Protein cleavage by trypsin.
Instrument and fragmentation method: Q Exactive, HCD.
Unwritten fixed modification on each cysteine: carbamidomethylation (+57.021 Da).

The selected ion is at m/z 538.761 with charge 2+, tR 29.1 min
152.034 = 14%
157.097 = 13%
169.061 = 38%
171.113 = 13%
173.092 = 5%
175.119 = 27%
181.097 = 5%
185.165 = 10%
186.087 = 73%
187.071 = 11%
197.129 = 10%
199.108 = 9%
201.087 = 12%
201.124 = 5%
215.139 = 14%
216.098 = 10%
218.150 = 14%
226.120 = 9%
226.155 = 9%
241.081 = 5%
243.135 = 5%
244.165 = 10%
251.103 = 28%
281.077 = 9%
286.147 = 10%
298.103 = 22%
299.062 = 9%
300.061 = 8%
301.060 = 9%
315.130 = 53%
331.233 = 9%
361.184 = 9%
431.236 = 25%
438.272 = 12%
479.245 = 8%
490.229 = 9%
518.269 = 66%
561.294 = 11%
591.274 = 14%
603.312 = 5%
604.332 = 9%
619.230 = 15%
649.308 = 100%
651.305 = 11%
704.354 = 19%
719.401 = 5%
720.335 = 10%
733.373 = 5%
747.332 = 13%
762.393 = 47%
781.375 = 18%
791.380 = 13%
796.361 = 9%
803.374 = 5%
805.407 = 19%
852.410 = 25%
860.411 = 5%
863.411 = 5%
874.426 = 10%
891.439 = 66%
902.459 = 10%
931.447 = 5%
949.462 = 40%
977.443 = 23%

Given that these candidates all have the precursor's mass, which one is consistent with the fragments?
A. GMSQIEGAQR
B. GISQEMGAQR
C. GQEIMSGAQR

The answer is GQEIMSGAQR, option C. Ion types: b and y; matched: 2 for A, 3 for B and 8 for C.

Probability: 99%
Annotation: 169.061 -> b2-NH3 | 175.119 -> y1 | 186.087 -> b2 | 215.139 -> EI-CO internal | 216.098 -> SGA internal | 243.135 -> EI internal | 298.103 -> b3-NH3 | 315.130 -> b3 | 431.236 -> y4 | 518.269 -> y5 | 649.308 -> y6 | 762.393 -> y7 | 891.439 -> y8